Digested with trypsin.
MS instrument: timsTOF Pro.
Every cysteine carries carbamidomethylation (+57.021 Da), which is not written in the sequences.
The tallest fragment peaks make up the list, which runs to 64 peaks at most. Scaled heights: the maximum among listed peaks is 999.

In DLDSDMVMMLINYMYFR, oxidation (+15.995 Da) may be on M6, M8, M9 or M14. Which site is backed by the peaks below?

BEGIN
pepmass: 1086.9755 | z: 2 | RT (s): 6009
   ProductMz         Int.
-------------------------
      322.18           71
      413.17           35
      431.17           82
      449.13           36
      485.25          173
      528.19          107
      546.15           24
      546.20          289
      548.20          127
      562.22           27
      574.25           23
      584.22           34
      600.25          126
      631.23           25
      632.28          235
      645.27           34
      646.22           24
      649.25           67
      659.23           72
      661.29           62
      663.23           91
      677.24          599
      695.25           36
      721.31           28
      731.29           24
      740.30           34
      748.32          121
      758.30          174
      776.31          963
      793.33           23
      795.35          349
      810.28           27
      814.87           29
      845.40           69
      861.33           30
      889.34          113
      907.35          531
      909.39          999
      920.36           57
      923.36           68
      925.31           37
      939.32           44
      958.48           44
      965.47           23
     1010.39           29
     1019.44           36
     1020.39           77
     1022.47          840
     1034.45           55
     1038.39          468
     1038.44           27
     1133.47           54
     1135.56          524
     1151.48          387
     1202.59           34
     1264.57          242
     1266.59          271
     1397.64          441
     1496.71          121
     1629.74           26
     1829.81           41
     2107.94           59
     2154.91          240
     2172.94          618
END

M14, not M9, is consistent with y6 at 909.39, y7 at 1022.47 and y8 at 1135.56. When tested against b8 at 907.35, y6 at 909.39 and y7 at 1022.47, the placement at M14 holds and the placement at M8 does not. The evidence from b7 at 776.31, y6 at 909.39 and y7 at 1022.47 fits M14 and not M6. The modification is on M14: DLDSDMVMMLINYM(ox)YFR.

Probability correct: 99%
Identified fragments: {"y2": 322.18, "y3": 485.25, "y4": 632.28, "y5": 795.35, "y6": 909.39, "y7": 1022.47, "y8": 1135.56, "y9": 1266.59, "y10": 1397.64, "y11": 1496.71, "y14": 1829.81, "b4": 431.17, "b5": 546.20, "b6": 677.24, "b7": 776.31, "b8": 907.35, "b9": 1038.39, "b10": 1151.48, "b11": 1264.57, "y6-64": 845.40, "y7-64": 958.48, "y9-64": 1202.59, "b4-18": 413.17, "b5-18": 528.19, "b6-18": 659.23, "b7-18": 758.30, "b8-18": 889.34, "b9-18": 1020.39, "b10-18": 1133.47, "a6": 649.25, "a7": 748.32, "a9": 1010.39, "p": 2172.94, "DSDM internal": 449.13}